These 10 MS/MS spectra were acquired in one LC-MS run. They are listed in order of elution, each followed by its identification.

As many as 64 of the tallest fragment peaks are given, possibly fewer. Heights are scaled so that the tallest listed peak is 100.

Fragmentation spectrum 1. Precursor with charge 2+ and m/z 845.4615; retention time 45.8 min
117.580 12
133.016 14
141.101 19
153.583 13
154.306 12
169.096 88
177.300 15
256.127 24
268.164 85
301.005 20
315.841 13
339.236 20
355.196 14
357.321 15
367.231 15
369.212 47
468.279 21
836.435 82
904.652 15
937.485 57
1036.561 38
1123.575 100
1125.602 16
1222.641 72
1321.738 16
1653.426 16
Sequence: LSPAVVSVTPGLEHQR
Posterior probability: 90%
Mods: none; Intensity explained: 79%; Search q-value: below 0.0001
Peak identities: 141.10 internal-PA-CO | 169.10 internal-PA | 256.13 internal-SPA | 268.16 internal-PAV | 355.20 internal-SPAV | 367.23 internal-PAVV | 369.21 b4 | 468.28 b5 | 836.44 y7 | 937.49 y8 | 1036.56 y9 | 1123.58 y10 | 1222.64 y11 | 1321.74 y12

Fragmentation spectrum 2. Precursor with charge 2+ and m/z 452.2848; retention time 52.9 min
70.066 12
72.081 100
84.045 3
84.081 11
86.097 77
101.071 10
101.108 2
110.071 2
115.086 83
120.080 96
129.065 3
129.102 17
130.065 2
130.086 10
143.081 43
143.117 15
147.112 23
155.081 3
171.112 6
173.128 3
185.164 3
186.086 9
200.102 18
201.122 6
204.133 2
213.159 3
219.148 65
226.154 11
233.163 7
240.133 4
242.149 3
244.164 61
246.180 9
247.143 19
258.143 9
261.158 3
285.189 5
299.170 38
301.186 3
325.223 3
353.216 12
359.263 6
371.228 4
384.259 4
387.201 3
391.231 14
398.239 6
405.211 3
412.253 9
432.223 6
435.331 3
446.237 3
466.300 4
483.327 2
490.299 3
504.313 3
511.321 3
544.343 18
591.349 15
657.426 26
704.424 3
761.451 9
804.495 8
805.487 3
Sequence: VFLGQLVK
Posterior probability: 99%
Mods: none; Intensity explained: 69%; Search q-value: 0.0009
Peak identities: 72.08 imm. V | 84.05 imm. Q-NH3 | 84.08 imm. K-NH3 | 86.10 imm. L/I | 101.07 imm. Q | 101.11 imm. K | 120.08 imm. F | 129.10 y1-H2O | 130.09 y1-NH3 | 143.12 internal-LG-CO | 147.11 y1 | 171.11 internal-LG | 185.16 internal-LV-CO | 186.09 internal-GQ | 213.16 internal-LV | 219.15 a2 | 233.16 internal-FL-CO | 242.15 internal-QL | 244.16 y4++ | 246.18 y2 | 247.14 b2 | 261.16 internal-FL | 299.17 internal-LGQ | 359.26 y3 | 398.24 internal-GQLV | 412.25 internal-LGQL | 446.24 internal-FLGQ | 544.34 y5 | 657.43 y6 | 804.50 y7
Probable second peptide in the scan: AAGLSLFPK, charge 2, m/z 452.27; its peaks: 143.08 b2 | 200.10 b3 | 391.23 y3 | 504.31 y4 | 591.35 y5 | 761.45 y7

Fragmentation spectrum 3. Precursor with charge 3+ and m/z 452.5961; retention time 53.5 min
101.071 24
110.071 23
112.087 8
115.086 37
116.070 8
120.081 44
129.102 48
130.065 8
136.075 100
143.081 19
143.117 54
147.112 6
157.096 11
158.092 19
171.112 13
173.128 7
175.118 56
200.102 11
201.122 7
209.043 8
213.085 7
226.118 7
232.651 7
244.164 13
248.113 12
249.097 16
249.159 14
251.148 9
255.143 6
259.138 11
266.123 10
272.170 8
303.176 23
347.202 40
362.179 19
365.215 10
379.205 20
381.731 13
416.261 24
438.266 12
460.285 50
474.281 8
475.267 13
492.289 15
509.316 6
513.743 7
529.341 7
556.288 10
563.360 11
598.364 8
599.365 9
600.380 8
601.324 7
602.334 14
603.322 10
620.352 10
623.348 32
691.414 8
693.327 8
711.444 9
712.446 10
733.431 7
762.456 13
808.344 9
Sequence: QHLIQLYIATR
Posterior probability: 99%
Mods: none; Intensity explained: 51%; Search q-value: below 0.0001
Peak identities: 101.07 a1 | 110.07 imm. H | 112.09 imm. R-NH3 | 136.08 imm. Y | 158.09 y1-NH3 | 175.12 y1 | 248.11 b2-H2O | 249.10 b2-NH3 | 251.15 internal-HL | 259.14 y2-NH3 | 266.12 b2 | 303.18 y5-H2O++ | 347.20 y3 | 362.18 b3-NH3 | 379.21 b3 | 460.29 y4 | 474.28 b4-H2O | 475.27 b4-NH3 | 492.29 b4 | 602.33 b5-H2O | 603.32 b5-NH3 | 620.35 b5 | 623.35 y5 | 733.43 b6

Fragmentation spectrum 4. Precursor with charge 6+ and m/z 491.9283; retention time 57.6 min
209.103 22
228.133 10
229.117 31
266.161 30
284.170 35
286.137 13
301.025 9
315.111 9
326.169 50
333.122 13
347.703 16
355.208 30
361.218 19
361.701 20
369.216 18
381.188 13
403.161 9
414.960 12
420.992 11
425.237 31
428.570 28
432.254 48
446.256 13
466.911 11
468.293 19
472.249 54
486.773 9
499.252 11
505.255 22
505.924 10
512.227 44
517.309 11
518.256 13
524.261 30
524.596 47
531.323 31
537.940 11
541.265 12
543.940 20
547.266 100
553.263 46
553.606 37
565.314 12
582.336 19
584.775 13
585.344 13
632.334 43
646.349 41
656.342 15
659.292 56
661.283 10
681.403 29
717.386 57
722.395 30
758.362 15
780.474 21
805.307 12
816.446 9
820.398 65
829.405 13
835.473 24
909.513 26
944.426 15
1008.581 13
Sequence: SRLDLHLHTTHSDGSLAPVEVVNLAHK
Posterior probability: 99%
Mods: none; Intensity explained: 43%; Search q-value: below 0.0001
Peak identities: 266.16 y2-H2O | 284.17 y2 | 326.17 internal-PVE | 355.21 y3 | 361.70 b6++ | 369.22 y10+++ | 425.24 internal-PVEV | 446.26 y8-H2O++ | 466.91 b12+++ | 468.29 y4 | 472.25 b4 | 486.77 b8++ | 505.26 b13+++ | 524.26 b14+++ | 524.60 b14+++ isotope | 565.31 y5-NH3 | 582.34 y5 | 656.34 b11++ | 681.40 y6 | 722.40 b6 | 780.47 y7 | 820.40 b15-H2O++ | 829.41 b15++ | 835.47 b7 | 909.51 y8 | 1008.58 y9

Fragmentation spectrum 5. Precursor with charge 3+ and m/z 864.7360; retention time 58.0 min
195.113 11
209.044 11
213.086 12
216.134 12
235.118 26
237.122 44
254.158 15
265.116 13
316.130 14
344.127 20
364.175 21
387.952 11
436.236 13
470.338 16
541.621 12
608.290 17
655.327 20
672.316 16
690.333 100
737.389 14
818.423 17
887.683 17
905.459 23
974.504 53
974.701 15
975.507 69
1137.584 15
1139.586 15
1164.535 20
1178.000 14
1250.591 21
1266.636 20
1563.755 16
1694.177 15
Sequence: TYPRHPFWEETNESKPMWTR
Posterior probability: 90%
Mods: none; Intensity explained: 32%; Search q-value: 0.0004
Peak identities: 237.12 a2 | 265.12 b2 | 655.33 b5 | 690.33 y5 | 818.42 y6 | 905.46 y7 | 1164.54 y18++

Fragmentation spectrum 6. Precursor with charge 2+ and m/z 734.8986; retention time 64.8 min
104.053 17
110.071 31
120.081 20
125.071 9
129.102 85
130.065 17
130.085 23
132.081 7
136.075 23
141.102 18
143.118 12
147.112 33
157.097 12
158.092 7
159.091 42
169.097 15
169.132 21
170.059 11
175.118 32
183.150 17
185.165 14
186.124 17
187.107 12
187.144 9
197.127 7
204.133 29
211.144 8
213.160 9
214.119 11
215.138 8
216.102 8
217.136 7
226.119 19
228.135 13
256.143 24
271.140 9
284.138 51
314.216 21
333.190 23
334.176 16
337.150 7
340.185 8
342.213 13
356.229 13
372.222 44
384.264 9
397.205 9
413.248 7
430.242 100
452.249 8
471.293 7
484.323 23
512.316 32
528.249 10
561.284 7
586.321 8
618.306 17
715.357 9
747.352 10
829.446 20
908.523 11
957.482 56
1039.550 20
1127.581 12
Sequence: KGGVGLPIEGMPWK
Posterior probability: 99%
Mods: none; Intensity explained: 52%; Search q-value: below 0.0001
Peak identities: 104.05 imm. M | 129.10 y1-H2O | 130.09 y1-NH3 | 147.11 y1 | 159.09 imm. W | 169.10 b2-NH3 | 186.12 b2 | 214.12 internal-GGV | 226.12 b3-NH3 | 271.14 internal-GGVG | 314.22 a4 | 333.19 y2 | 340.19 internal-PIE | 342.21 b4 | 397.21 internal-PIEG | 430.24 y3 | 484.32 a6 | 512.32 b6 | 528.25 internal-PIEGM | 561.28 y4 | 618.31 y5 | 747.35 y6 | 908.52 b10 | 957.48 y8 | 1039.55 b11 | 1127.58 y10

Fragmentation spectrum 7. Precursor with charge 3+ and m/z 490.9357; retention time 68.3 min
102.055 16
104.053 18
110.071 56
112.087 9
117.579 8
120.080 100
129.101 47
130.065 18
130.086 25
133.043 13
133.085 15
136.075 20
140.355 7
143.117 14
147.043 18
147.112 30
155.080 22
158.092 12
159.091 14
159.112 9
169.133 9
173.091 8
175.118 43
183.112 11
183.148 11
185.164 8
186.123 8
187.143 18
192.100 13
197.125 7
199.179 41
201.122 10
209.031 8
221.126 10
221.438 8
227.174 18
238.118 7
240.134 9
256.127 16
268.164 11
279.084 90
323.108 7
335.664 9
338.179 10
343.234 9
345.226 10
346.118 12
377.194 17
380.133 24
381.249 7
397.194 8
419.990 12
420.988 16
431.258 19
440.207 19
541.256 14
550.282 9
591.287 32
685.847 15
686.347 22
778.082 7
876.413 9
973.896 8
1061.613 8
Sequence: LITPGLGDLC(cam)ANVK
Posterior probability: 90%
Mods: carbamidomethylation on C10; Intensity explained: 21%; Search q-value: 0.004
Peak identities: 129.10 y1-H2O | 130.09 y1-NH3 | 133.04 imm. C(cam) | 147.11 y1 | 199.18 a2 | 227.17 b2 | 431.26 y4 | 591.29 y5 | 876.41 y8

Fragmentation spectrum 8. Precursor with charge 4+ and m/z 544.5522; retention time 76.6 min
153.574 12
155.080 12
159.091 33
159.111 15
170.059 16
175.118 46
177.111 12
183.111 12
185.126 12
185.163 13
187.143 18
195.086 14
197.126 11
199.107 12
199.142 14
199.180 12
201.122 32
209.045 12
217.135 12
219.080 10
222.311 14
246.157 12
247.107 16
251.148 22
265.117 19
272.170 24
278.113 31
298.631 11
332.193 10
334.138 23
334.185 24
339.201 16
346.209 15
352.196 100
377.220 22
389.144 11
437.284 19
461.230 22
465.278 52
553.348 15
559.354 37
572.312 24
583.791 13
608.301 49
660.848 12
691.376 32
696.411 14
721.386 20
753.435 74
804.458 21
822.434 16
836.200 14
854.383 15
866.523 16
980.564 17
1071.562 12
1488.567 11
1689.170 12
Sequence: LTHIPEIVEYNIGHSIIAR
Posterior probability: 99%
Mods: none; Intensity explained: 54%; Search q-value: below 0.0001
Peak identities: 175.12 y1 | 183.11 internal-SI-H2O | 185.13 internal-IA | 187.14 a2 | 195.09 internal-GH | 197.13 b2-H2O | 201.12 internal-SI | 246.16 y2 | 251.15 internal-HI | 278.11 internal-YN | 334.19 b3-H2O | 352.20 b3 | 377.22 y7++ | 437.28 a4 | 465.28 b4 | 559.35 y5 | 572.31 y10++ | 691.38 b6 | 696.41 y6 | 753.44 y7 | 804.46 b7 | 866.52 y8 | 980.56 y9

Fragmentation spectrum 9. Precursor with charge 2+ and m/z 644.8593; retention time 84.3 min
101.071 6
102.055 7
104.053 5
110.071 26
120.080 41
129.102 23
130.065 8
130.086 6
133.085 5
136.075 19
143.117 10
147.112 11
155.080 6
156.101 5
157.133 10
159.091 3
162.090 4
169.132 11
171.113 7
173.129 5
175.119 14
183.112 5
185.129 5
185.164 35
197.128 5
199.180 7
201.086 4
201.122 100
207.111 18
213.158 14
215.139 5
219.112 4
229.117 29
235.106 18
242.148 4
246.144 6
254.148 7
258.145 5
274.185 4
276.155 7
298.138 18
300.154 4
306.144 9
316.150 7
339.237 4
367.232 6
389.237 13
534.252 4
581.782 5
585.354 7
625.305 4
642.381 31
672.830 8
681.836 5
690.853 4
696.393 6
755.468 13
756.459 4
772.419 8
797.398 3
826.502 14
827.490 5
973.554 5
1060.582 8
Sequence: DISFALGPVLEK
Posterior probability: 99%
Mods: none; Intensity explained: 73%; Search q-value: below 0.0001
Peak identities: 102.06 imm. E | 120.08 imm. F | 129.10 y1-H2O | 130.09 y1-NH3 | 143.12 internal-LG-CO | 147.11 y1 | 155.08 internal-GP | 157.13 internal-AL-CO | 169.13 internal-PV-CO | 171.11 internal-LG | 185.13 internal-AL | 185.16 internal-VL-CO | 197.13 internal-PV | 201.12 a2 | 207.11 internal-SF-CO | 213.16 internal-VL | 219.11 internal-FA | 229.12 b2 | 235.11 internal-SF | 242.15 internal-ALG | 254.15 internal-GPV | 258.15 y2-H2O | 276.16 y2 | 298.14 b3-H2O | 306.14 internal-SFA | 316.15 b3 | 367.23 internal-LGPV | 389.24 y3 | 534.25 b5 | 585.35 y5 | 642.38 y6 | 755.47 y7 | 826.50 y8 | 973.55 y9 | 1060.58 y10

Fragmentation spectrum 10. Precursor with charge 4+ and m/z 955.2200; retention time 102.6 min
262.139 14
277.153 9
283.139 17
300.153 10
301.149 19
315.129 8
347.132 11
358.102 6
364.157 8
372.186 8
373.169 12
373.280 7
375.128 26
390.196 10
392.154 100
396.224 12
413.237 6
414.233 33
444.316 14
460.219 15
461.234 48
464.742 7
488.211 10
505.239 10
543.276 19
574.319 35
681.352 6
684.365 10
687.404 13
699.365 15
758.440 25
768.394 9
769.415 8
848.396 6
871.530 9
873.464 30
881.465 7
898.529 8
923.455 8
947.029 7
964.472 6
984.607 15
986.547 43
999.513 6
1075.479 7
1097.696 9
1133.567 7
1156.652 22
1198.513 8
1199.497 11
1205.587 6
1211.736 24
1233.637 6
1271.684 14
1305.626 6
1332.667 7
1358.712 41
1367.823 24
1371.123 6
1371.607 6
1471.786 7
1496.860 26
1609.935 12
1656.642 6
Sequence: NNYLFTSESVTEGHPDKIADQISDGILDAIIAQDK
Posterior probability: 90%
Mods: none; Intensity explained: 53%; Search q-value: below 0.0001
Peak identities: 262.14 y2 | 277.15 internal-YL | 300.15 internal-IAD | 315.13 internal-ADQ | 364.16 a3 | 372.19 y3-H2O | 373.17 y3-NH3 | 375.13 b3-NH3 | 390.20 y3 | 392.15 b3 | 413.24 internal-ILDA | 461.23 y4 | 488.21 b4-NH3 | 505.24 b4 | 574.32 y5 | 687.40 y6 | 758.44 y7 | 873.46 y8 | 986.55 y9 | 1156.65 y11 | 1271.68 y12 | 1358.71 y13 | 1471.79 y14

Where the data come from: Biological source: Nitrospira moscoviensis. Soluble proteins: bead/sonication lysis, TCA precipitation, urea, DTT/IAM, trypsin, high pH RP fractionation (8 fractions). Membranes: French press, ultracentrifugation, DDM solubilisation, LysC/trypsin/chymotrypsin digests, Oasis HLB. Nano-LC DDA on Q Exactive Plus, duplicate injections. The sample: run type: fraction series; strain: M-1; genome: NZ_CP011801.1; material: cells; medium: NOB mineral salts medium with nitrite; setting: membrane bioreactor, steady state; extract: soluble protein fraction, high pH reversed-phase fractionated; fraction: high pH fraction 6. Protease used: trypsin.